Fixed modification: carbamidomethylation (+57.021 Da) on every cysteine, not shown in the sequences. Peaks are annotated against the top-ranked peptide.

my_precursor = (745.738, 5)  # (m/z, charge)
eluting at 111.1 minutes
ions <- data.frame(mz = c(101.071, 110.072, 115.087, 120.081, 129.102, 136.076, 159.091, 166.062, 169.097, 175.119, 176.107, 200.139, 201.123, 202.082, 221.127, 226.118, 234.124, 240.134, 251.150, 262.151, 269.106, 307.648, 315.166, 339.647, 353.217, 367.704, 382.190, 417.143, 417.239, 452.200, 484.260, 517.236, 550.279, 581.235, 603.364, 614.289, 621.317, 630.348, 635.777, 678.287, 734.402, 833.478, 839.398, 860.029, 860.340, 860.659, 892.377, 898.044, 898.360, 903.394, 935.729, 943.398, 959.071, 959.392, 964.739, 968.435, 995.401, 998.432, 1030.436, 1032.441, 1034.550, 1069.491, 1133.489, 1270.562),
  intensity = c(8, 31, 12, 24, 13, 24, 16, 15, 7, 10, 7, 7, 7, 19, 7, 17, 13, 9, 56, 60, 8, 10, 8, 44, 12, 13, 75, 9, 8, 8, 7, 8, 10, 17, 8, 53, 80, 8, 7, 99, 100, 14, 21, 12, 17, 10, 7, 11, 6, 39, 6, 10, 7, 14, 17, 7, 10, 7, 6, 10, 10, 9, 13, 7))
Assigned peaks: 175.119 is y1 +R, 262.151 is y2 +S, 581.235 is y5 +GM[+15.9949]D, 678.287 is y6 +P, 339.647 is y6 2+, 903.394 is y8 +PQ, 452.200 is y8 2+, 1032.441 is y9 +E, 1133.489 is y10 +T, 635.777 is y11 2+ +H, 1030.436 is y16 2+, 935.729 is y22 3+, 964.739 is y23 3+ +S, 251.150 is b2 +IH, 382.190 is b3 +M, 550.279 is b5 +PA, 621.317 is b6 +A, 734.402 is b7 +L, 367.704 is b7 2+, 417.239 is b8 2+ +V, 1034.550 is b10 +SN, 517.236 is y5-CH4SO, 614.289 is y6-CH4SO, 307.648 is y6-CH4SO 2+, 839.398 is y8-CH4SO, 1069.491 is y10-CH4SO, 998.432 is y16-CH4SO 2+, 169.097 is int. PA, 202.082 is int. SN, 226.118 is int. PQ, 240.134 is int. PAA, 269.106 is int. HM, 315.166 is int. SNL, 353.217 is int. PAAL, 417.143 is int. PGM[+15.9949]D, 101.071 is imm. Q, 110.072 is imm. H, 136.076 is imm. Y, 159.091 is imm. W
Top candidate: IHMPAALVSNLCDDKYNWYYHTEPQPGM[+15.9949]DSR
Confidence: near certain, 99%
Mods: oxidation on M28 | Calculated monoisotopic mass: 3723.6545 Da | Intensity explained: 79% | Neutral mass: 3723.654 Da | Order not shown by the fragments: I1-H2, P4-A5, L11-K15, Y16-Y20, P24-Q25, G27-D29

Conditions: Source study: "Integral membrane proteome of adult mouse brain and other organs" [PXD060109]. Organism: Mus musculus. The sample: genotype: wild type; material: kidney; extract: integral membrane fraction (carbonate-extracted); time: adult. The sample was digested using trypsin.